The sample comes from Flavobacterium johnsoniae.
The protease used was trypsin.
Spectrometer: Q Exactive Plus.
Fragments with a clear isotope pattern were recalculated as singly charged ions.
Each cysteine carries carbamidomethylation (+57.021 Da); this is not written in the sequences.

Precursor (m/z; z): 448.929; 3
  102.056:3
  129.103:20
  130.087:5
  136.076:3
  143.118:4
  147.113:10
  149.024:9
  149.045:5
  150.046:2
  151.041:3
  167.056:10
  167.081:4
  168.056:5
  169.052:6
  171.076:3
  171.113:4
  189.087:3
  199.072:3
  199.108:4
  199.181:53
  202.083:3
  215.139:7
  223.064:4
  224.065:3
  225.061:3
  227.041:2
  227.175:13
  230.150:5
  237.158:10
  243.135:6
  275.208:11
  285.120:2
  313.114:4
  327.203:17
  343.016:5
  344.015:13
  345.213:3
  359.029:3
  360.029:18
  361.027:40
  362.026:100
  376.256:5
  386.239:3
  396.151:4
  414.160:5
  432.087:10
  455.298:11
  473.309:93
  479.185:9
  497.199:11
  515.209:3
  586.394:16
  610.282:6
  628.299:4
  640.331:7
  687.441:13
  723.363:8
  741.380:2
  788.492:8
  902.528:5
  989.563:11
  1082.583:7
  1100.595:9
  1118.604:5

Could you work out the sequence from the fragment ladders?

With m/z 448.929 and charge 3+, the precursor has a neutral mass of 1343.765 Da.

The y-ion series, read from the C-terminus, with a start of 19.018 (water plus a proton):
y1 147.113: +128.095 = K
y2 275.208: +128.095 = K
y3 376.256: +101.048 = T
y4 473.309: +97.053 = P
y5 586.394: +113.085 = L/I
y6 687.441: +101.047 = T
y7 788.492: +101.051 = T
y8 902.528: +114.036 = N
y9 989.563: +87.035 = S
y10 1118.604: +129.041 = E
Step from the final y ion to the whole peptide (MH+): 226.17 = a mass that would fit L/I + L/I

Result: <226.17>ESNTTLPTKK, incomplete where a mass is shown. L stands for leucine or isoleucine, which have the same mass.

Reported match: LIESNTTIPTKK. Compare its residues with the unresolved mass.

226.17 Da is LI, whose residues add up to 226.168.
Whole peptide: calculated 1343.766 Da, measured 1343.765.

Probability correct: 99%
Marked peaks: 473.309 [y4], 199.181 [a2], 129.103 [y1-H2O], 327.203 [int(PTK)], 586.394 [y5], 227.175 [b2], 687.441 [y6], 455.298 [y4-H2O], 275.208 [y2], 989.563 [y9], 237.158 [y4++], 147.113 [y1], 1100.595 [y10-H2O], 788.492 [y7], 215.139 [int(TI)], 640.331 [b6-H2O], 243.135 [int(IE)], 230.150 [int(TK)], 902.528 [y8], 130.087 [y1-NH3], 376.256 [y3], 1118.604 [y10], 199.108 [int(PT)], 171.113 [int(PT-CO)], 102.056 [imm(E)], 386.239 [y7-NH3++], 202.083 [int(SN)], 741.380 [b7-H2O]